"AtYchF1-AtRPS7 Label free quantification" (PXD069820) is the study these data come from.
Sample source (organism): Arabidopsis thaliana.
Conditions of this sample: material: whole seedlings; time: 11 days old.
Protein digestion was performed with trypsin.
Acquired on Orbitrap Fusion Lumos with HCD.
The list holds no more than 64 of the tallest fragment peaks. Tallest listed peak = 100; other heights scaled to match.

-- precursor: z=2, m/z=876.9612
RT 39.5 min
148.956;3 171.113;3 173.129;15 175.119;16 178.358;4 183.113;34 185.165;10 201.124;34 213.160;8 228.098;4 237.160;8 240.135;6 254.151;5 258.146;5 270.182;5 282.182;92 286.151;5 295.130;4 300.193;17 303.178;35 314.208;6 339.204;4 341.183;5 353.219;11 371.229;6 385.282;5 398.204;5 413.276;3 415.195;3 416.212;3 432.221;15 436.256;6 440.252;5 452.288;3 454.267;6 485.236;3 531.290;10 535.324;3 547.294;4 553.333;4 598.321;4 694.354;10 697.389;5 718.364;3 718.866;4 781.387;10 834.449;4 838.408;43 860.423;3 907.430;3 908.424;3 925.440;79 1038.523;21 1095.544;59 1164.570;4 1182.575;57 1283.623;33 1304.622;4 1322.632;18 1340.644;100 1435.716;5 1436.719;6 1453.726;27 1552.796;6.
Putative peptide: VTVLGTSGLSGSYVEQR, high, 99%
Modified residues: none
Chemical formula: C75H125N21O27
Calculated mass: 1751.9054 Da
Precursor error: +1.4 ppm
Explained intensity: 89%
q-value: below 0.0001
Observed mass: 1751.908 Da
Annotation: 171.113 [internal LG] | 173.129 [a2] | 175.119 [y1] | 183.113 [b2-18] | 185.165 [internal VL-28] | 201.124 [b2] | 213.160 [internal VL] | 240.135 [internal SGL-18] | 258.146 [internal SGL] | 270.182 [internal VLG] | 282.182 [b3-18] | 286.151 [y2-17] | 300.193 [b3] | 303.178 [y2] | 314.208 [internal TVL] | 371.229 [internal TVLG] | 385.282 [a4] | 413.276 [b4] | 415.195 [y3-17] | 432.221 [y3] | 452.288 [b5-18] | 531.290 [y4] | 553.333 [b6-18] | 694.354 [y5] | 697.389 [b8-18] | 718.364 [y14-18^2] | 718.866 [y14-18^2 M+1] | 781.387 [y6] | 838.408 [y7] | 907.430 [y8-18] | 925.440 [y8] | 1038.523 [y9] | 1095.544 [y10] | 1164.570 [y11-18] | 1182.575 [y11] | 1283.623 [y12] | 1322.632 [y13-18] | 1340.644 [y13] | 1435.716 [y14-18] | 1436.719 [y14-18 M+1] | 1453.726 [y14] | 1552.796 [y15]